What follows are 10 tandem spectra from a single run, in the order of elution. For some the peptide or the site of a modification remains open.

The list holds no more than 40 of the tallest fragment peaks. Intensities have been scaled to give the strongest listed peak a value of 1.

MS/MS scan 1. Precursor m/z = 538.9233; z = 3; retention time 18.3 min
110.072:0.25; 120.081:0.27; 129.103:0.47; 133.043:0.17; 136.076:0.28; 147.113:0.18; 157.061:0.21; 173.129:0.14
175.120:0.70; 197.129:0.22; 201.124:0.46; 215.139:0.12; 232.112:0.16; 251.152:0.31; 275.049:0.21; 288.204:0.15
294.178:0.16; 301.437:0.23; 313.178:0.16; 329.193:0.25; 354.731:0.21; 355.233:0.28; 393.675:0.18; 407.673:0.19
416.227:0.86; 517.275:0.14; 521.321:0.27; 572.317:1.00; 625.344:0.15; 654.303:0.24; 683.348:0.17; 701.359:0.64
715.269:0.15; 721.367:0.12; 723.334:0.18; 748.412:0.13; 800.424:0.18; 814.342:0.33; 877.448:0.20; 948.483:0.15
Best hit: VTGHC[+57.0215]VC[+57.0215]VEGVSGPR at M+1
Match probability: 99%
Peak annotations:
- immonium H, 110.072
- immonium C(cam), 133.043
- a2, 173.129
- y1, 175.120
- b2, 201.124
- y3, 329.193
- b7++, 407.673
- y4, 416.227
- y6, 572.317
- b6, 654.303
- y7-H2O, 683.348
- y7, 701.359
- y8, 800.424
- b7, 814.342

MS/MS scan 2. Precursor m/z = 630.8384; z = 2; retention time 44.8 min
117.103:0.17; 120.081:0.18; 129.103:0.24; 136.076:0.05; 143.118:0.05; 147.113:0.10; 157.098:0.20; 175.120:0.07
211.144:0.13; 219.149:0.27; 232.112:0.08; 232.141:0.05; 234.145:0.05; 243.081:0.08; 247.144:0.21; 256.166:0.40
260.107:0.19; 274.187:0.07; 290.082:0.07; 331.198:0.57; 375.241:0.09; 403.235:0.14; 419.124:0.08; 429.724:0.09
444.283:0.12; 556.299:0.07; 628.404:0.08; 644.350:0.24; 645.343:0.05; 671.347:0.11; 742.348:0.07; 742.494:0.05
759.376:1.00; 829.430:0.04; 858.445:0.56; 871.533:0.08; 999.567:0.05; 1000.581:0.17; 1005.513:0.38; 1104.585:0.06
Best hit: GVVFVN[+0.9840]GQNLGR
Match probability: 85%
Alternatives: GVVFVN[+0.9840]GQNIGR (confidence 10%)
Leucine and isoleucine cannot be told apart here.
Peak annotations for the first candidate:
- immonium F, 120.081
- a2, 129.103
- b2, 157.098
- y1, 175.120
- internal VF-CO, 219.149
- y2, 232.141
- internal VF, 247.144
- b3, 256.166
- a4, 375.241
- b4, 403.235
- y8++, 429.724
- y6, 644.350
- y7-NH3, 742.348
- y7, 759.376
- y8, 858.445
- y9, 1005.513
- y10, 1104.585

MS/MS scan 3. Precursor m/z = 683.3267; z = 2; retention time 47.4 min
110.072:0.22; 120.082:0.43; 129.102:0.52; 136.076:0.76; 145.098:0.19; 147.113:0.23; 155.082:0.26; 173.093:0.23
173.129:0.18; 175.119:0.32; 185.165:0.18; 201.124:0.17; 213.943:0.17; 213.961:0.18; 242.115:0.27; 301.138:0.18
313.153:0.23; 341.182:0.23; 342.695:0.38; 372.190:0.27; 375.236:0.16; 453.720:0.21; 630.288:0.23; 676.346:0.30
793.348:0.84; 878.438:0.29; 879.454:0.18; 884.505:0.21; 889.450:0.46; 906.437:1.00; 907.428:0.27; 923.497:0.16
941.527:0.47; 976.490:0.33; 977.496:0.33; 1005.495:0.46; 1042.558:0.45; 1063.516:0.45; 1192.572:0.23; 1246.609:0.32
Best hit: ATESSGGVWDSLR at M+1
Match probability: 99%
Peak annotations:
- a2, 145.098
- b2-H2O, 155.082
- b2, 173.093
- y1, 175.119
- y3, 375.236
- y5, 676.346
- y8, 889.450
- y9, 976.490
- y9 13C, 977.496
- y10, 1063.516
- y11, 1192.572

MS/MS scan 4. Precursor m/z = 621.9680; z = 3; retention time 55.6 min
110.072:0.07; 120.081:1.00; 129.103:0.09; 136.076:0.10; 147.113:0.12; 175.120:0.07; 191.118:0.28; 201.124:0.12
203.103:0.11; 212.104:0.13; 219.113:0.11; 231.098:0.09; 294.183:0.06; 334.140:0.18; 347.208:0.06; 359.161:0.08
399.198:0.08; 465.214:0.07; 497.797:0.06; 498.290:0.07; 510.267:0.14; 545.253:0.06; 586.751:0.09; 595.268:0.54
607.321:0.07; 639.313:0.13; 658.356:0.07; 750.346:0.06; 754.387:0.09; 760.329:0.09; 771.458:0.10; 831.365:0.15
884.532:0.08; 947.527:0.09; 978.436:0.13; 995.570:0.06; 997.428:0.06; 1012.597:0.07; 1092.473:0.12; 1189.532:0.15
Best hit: EQHLVFLDDQEYATR
Match probability: 99%
Peak annotations:
- immonium H, 110.072
- immonium F, 120.081
- immonium Y, 136.076
- y1, 175.120
- y3, 347.208
- y4, 510.267
- b5, 607.321
- y5, 639.313
- y6-NH3, 750.346
- b6, 754.387
- y8, 997.428

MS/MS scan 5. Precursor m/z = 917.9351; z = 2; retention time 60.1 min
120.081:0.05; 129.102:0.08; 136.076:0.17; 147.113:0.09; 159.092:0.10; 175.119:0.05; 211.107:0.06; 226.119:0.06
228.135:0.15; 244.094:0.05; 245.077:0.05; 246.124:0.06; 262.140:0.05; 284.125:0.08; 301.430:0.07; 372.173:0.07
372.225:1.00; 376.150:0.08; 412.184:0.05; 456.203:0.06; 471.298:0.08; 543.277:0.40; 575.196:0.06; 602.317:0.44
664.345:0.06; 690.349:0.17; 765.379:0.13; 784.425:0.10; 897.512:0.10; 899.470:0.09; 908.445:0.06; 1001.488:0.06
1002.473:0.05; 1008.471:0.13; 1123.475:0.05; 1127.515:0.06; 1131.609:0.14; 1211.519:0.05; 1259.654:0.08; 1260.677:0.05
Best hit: GDEDSAQSFLNQAVPGAK at M+1
Match probability: 90%
Peak annotations:
- immonium F, 120.081
- y1-H2O, 129.102
- y1, 147.113
- internal PGA, 226.119
- y4, 372.225
- y5, 471.298
- b6, 575.196
- y8, 784.425
- y9, 897.512
- precursor-H2O++, 908.445
- y11, 1131.609
- y12, 1259.654

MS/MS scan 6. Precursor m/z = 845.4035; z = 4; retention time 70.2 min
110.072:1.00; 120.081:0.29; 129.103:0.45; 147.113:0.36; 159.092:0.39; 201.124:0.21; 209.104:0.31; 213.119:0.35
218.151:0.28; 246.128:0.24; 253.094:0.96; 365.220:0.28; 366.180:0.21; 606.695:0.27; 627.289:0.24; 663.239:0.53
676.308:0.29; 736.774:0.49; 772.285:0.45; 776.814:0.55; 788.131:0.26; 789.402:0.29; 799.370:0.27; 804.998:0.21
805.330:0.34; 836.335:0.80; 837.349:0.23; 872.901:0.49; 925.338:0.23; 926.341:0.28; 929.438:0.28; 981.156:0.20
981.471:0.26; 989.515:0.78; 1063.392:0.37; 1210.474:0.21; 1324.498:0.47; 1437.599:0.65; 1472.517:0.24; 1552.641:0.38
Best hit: NDQHIVSTHGHQADGFISSSN[+0.9840]GVSLLLDEGDK
Match probability: 45%
Alternatives: NDQHIVSTHGHQADGFISSSNGVSLLLDEGDK at M+1 (confidence 10%); none of these (confidence 45%)
Deamidation and a 13C precursor both add about 1 Da.
Peak annotations for the first candidate:
- immonium H, 110.072
- immonium F, 120.081
- y1-H2O, 129.103
- y1, 147.113
- y6, 676.308
- y7, 789.402
- b15++, 799.370
- b16++, 872.901
- b17++, 929.438
- y9, 989.515

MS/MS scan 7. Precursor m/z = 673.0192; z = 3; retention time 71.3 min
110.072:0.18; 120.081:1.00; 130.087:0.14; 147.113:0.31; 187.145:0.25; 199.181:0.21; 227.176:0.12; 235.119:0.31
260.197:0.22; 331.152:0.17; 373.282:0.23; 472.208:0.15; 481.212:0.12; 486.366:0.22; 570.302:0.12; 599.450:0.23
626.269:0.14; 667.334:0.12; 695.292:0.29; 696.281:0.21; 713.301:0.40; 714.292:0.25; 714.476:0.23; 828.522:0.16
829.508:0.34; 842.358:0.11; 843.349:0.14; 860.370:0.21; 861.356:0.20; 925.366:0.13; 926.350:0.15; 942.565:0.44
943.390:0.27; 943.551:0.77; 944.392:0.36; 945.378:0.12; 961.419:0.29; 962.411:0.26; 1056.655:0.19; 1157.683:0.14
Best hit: HPNYNSFTINN[+0.9840]DILLIK
Match probability: 50%
Alternatives: HPNYNSFTIN[+0.9840]NDILLIK (confidence 40%)
These differ only in where the modification sits.
Peak annotations for the first candidate:
- immonium H, 110.072
- immonium F, 120.081
- y1-NH3, 130.087
- y1, 147.113
- y3++, 187.145
- internal IL-CO, 199.181
- internal IL, 227.176
- b2, 235.119
- y2, 260.197
- b3-H2O, 331.152
- y3, 373.282
- b8-H2O++, 472.208
- b8++, 481.212
- y4, 486.366
- y5, 599.450
- b5, 626.269
- b6-H2O, 695.292
- b6-NH3, 696.281
- b6, 713.301
- y6, 714.476
- y7, 829.508
- b7-H2O, 842.358
- b7-NH3, 843.349
- b7, 860.370
- y8, 943.551
- b8-NH3, 944.392
- b8, 961.419
- y10, 1157.683

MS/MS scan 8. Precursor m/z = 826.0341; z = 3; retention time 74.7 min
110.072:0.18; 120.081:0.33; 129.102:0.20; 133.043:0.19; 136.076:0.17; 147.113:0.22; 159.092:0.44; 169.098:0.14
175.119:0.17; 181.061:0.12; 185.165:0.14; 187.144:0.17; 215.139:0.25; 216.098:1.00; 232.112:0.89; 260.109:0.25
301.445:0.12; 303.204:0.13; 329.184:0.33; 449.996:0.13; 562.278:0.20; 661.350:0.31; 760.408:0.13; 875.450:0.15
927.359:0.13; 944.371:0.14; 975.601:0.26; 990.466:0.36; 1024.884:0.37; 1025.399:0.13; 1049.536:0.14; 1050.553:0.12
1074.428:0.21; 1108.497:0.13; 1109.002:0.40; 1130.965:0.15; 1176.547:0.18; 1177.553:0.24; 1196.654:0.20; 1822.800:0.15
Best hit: C[+57.0215]VPC[+57.0215]HPC[+57.0215]FQLWDDVVC[+57.0215]QVR at M+1
Match probability: 90%
Peak annotations:
- immonium H, 110.072
- immonium F, 120.081
- a1, 133.043
- immonium W, 159.092
- y1, 175.119
- a2, 232.112
- b2, 260.109
- y4, 562.278
- y5, 661.350
- y6, 760.408
- y7, 875.450
- y8, 990.466
- y17++, 1108.497
- y17++ 13C, 1109.002
- y9, 1176.547
- y9 13C, 1177.553

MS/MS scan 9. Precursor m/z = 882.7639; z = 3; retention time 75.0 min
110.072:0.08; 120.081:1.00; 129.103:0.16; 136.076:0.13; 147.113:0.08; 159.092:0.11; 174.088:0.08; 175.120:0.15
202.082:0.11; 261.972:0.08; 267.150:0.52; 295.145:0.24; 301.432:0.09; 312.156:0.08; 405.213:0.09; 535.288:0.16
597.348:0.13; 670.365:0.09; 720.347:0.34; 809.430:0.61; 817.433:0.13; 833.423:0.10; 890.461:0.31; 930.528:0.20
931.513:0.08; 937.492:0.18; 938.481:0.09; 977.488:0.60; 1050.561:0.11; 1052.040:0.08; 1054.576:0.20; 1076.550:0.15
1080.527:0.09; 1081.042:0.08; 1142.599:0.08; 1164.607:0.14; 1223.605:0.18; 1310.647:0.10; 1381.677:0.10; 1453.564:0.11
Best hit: NSDGIWEVH[+57.0215]GIASFVSGLGC[+57.0215]NTIR
Match probability: 20%
Alternatives: NSDGIWE[+57.0215]VHGIASFVSGLGC[+57.0215]NTIR (confidence 10%); NSD[+57.0215]GIWEVHGIASFVSGLGC[+57.0215]NTIR (confidence 10%); none of these (confidence 60%)
These differ only in where the modification sits.
Peak annotations for the first candidate:
- immonium H, 110.072
- immonium F, 120.081
- immonium W, 159.092
- a2, 174.088
- y1, 175.120
- b2, 202.082
- internal ASFV, 405.213
- y6, 720.347
- y7, 833.423
- y8, 890.461
- y9, 977.488
- y10, 1076.550
- y19++, 1080.527
- y11, 1223.605
- y12, 1310.647
- y13, 1381.677

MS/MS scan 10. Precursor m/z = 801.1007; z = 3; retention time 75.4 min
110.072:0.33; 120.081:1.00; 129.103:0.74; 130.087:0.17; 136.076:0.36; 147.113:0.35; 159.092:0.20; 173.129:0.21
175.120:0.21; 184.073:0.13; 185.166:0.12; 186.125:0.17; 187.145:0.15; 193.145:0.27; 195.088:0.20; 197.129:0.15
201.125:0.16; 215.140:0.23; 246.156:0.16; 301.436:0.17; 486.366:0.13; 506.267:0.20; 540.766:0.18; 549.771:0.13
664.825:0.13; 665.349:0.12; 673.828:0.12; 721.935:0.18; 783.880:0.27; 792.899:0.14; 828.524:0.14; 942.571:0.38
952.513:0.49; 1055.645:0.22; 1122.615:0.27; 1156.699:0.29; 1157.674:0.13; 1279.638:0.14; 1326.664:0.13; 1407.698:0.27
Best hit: SIKH[+57.0215]PNYNSFTINNDILLIK
Match probability: 25%
Alternatives: SIK[+57.0215]HPNYNSFTINNDILLIK (confidence 10%); none of these (confidence 65%)
These differ only in where the modification sits.
Peak annotations for the first candidate:
- immonium H, 110.072
- immonium F, 120.081
- y1-H2O, 129.103
- y1-NH3, 130.087
- immonium Y, 136.076
- y1, 147.113
- a2, 173.129
- y3++, 187.145
- internal TI-H2O, 197.129
- b2, 201.125
- internal TI, 215.140
- y4, 486.366
- b4-NH3, 506.267
- b9-H2O++, 540.766
- b9++, 549.771
- b11-H2O++, 664.825
- b11++, 673.828
- y7, 828.524
- y8, 942.571
- y9, 1055.645
- y10, 1156.699

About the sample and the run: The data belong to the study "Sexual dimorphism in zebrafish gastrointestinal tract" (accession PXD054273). Organism(s): Danio rerio. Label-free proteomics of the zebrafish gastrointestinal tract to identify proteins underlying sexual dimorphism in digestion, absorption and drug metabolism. Conditions of this sample: material: gastrointestinal tract. Digestion enzyme: trypsin. Tandem mass spectra were obtained on Q Exactive HF by means of HCD fragmentation.